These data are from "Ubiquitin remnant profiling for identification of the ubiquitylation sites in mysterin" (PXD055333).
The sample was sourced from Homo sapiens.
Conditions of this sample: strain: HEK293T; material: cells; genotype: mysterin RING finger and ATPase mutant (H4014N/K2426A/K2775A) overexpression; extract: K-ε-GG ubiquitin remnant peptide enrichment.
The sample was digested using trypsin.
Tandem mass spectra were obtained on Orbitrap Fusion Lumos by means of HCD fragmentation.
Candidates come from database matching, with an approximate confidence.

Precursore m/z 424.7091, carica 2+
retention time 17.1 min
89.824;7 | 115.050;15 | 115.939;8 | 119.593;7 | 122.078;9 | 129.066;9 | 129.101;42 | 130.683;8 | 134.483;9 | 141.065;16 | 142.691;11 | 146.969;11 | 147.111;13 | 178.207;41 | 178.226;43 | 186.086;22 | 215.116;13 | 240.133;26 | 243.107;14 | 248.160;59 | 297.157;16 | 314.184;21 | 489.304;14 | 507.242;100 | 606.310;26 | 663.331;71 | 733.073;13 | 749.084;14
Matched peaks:
147.111,y1
606.310,y5
663.331,y6
186.086,b2
243.107,b3
129.101,y1-H2O
215.116,a3
Leading candidate: GQGKDESK
Certainty: highly likely
Formula: C33H57N11O15
Theoretical neutral mass: 847.4036 Da
Mass error: +0.1 ppm
Explained intensity: 31%
Cleavages seen: 3 of 7
From protein: Homeobox protein GBX-2 (GBX2, P52951)
Taxon: Homo sapiens
Residues whose order the peaks leave open: G1-Q2, K4-S7